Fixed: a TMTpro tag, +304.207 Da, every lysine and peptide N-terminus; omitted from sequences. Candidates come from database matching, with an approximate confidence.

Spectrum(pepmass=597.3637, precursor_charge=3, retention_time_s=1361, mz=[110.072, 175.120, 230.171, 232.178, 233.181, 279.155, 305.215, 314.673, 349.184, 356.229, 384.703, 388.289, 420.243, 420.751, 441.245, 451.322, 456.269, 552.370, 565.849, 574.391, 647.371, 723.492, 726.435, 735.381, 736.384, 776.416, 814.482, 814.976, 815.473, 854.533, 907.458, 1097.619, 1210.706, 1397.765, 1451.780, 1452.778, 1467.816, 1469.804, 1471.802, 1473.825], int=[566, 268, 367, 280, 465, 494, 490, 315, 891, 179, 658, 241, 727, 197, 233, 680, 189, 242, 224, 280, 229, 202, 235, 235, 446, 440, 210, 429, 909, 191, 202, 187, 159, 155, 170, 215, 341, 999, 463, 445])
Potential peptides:
- DINEMKK [very high, 99%]
PTMs: only the fixed ones
Theoretical neutral mass: 1789.0589 Da
Mass error: +5.8 ppm
Species: Mus musculus
Precursor neutral mass: 1789.069 Da
Stretches of unproven order: I2-N3
Annotated peaks: 420.243 (b1) | 451.322 (y1) | 305.215 (whole tag) | 776.416 (b4) | 647.371 (b3) | 907.458 (b5)

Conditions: Organism of origin: Mus musculus. Sample conditions: run type: fraction series; material: liver; fraction: 48. The digest was prepared with trypsin. Tandem mass spectra were obtained on Orbitrap Exploris 480 by means of HCD fragmentation.